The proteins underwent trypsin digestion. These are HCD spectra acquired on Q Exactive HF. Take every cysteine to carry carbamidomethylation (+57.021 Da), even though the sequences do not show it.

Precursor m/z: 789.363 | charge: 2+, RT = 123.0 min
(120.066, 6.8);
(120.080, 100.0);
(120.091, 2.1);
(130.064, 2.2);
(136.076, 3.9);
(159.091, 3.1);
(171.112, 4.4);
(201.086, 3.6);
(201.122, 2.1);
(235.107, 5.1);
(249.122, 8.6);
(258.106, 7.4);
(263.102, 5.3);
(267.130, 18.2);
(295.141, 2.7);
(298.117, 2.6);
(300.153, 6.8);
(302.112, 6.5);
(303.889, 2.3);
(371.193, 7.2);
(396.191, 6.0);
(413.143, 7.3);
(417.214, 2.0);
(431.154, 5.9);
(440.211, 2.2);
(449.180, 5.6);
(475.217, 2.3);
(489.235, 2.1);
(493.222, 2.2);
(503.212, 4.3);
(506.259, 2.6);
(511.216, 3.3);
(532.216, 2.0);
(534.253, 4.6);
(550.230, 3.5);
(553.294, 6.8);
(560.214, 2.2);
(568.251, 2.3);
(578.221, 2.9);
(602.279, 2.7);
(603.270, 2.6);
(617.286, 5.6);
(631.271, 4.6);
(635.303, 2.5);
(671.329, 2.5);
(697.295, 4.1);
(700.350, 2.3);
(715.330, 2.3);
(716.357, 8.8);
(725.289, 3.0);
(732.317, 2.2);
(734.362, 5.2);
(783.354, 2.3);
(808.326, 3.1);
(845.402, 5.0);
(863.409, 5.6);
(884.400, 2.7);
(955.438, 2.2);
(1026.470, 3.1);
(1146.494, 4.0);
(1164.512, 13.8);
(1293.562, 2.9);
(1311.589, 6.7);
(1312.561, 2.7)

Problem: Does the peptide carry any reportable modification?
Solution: No reportable modification.

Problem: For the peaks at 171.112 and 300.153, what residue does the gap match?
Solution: Peak-to-peak difference 129.041; matches glutamate (E), residue mass 129.043.

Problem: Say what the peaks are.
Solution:
120.066: y1
267.130: y2
171.112: b2
300.153: b3
371.193: b4
534.253: b5
635.303: b6
734.362: b7
863.409: b8
1164.512: b10
1311.589: b11
249.122: y2-H2O
396.191: y3-H2O
511.216: y4-H2O
697.295: y5-H2O
1026.470: y8-H2O
617.286: b6-H2O
716.357: b7-H2O
845.402: b8-H2O
1146.494: b10-H2O
1293.562: b11-H2O
506.259: a5
201.086: int(EA)
201.122: int(TV)
235.107: int(AY)
258.106: int(GEA)
263.102: int(DF)
295.141: int(FF)
302.112: int(WD)
413.143: int(EWD-H2O)
431.154: int(EWD)
449.180: int(WDF)
578.221: int(EWDF)
120.080: immonium F
136.076: immonium Y
159.091: immonium W

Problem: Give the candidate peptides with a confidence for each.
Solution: LGEAYTVEWDFFT [0.99]

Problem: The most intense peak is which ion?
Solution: It is immonium F at m/z 120.080: the immonium ion of phenylalanine.

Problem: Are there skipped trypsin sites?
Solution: Missed sites: 0.